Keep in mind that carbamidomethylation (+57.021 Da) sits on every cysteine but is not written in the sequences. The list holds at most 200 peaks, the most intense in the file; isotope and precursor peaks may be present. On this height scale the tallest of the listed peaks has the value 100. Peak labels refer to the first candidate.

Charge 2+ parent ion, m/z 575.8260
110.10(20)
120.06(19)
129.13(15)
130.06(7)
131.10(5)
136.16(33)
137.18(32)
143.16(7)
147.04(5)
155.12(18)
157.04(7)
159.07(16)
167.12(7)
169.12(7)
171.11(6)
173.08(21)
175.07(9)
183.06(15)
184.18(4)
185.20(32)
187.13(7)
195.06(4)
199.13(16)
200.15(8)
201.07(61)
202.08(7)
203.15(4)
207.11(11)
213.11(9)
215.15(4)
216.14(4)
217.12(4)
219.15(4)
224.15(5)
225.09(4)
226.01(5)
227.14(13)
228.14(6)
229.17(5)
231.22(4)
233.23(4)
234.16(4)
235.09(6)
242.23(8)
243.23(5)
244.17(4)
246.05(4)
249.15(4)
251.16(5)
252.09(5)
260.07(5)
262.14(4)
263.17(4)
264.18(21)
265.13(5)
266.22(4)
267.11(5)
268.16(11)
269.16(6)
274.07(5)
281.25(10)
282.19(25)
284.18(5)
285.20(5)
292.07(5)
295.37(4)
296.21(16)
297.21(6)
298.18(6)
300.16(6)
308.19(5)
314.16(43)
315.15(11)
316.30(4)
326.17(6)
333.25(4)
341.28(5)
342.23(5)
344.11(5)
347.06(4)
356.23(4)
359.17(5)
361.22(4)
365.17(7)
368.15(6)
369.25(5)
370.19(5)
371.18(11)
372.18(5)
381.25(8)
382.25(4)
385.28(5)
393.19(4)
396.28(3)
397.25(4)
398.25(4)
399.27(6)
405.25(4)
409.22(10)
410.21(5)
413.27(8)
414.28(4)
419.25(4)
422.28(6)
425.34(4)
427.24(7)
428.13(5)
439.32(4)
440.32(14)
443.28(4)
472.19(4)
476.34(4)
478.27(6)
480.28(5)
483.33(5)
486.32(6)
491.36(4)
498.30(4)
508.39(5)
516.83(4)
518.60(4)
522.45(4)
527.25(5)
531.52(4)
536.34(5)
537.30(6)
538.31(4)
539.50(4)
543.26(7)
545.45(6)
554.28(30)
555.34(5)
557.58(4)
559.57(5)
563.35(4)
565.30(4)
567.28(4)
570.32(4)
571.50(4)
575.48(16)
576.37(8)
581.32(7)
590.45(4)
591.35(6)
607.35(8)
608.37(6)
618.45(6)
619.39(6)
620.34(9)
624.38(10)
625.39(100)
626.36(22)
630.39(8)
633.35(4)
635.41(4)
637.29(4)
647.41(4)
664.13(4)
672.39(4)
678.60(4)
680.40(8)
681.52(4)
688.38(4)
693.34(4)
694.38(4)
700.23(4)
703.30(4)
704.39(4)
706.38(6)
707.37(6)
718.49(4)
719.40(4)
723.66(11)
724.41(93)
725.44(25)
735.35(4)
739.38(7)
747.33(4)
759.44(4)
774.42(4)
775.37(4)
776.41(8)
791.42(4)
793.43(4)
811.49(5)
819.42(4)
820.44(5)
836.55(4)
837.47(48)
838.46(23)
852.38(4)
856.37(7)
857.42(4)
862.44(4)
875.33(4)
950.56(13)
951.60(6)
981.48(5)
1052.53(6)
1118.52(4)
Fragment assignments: 185.20 -> y1 +R(+10.01) | 282.19 -> y2 +P | 440.32 -> y4 +GT | 554.28 -> y5 +N | 625.39 -> y6 +A | 724.41 -> y7 +V | 837.47 -> y8 +L | 950.56 -> y9 +L | 201.07 -> b2 +EA | 314.16 -> b3 +L | 427.24 -> b4 +L | 264.18 -> y2-H2O | 536.34 -> y5-H2O | 607.35 -> y6-H2O | 706.38 -> y7-H2O | 183.06 -> b2-H2O | 296.21 -> b3-H2O | 409.22 -> b4-H2O | 173.08 -> a2 | 399.27 -> a4 | 555.34 -> y5 M+1 | 626.36 -> y6 M+1 | 725.44 -> y7 M+1 | 838.46 -> y8 M+1 | 951.60 -> y9 M+1
Top candidate: EALLVANGTPR(+10.01) - 99%
Mods: a heavy SILAC label on R11 | Molecular formula: C43[13C]6H85N11[15N]4O16 | Monoisotopic mass: 1149.6381 Da | Intensity explained: 38% | Bonds covered: 8 of 10 | Protein match: Aldehyde dehydrogenase family 16 member A1 (ALDH16A1, Q8IZ83) | Organism: Homo sapiens | Stretches of unproven order: E1-A2, G8-T9

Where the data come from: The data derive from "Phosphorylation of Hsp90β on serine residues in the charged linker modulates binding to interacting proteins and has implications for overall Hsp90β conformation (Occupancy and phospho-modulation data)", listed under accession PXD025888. This one is from Homo sapiens. Data were collected on Orbitrap Fusion. The fragment scans are low resolution (about ±0.5 m/z).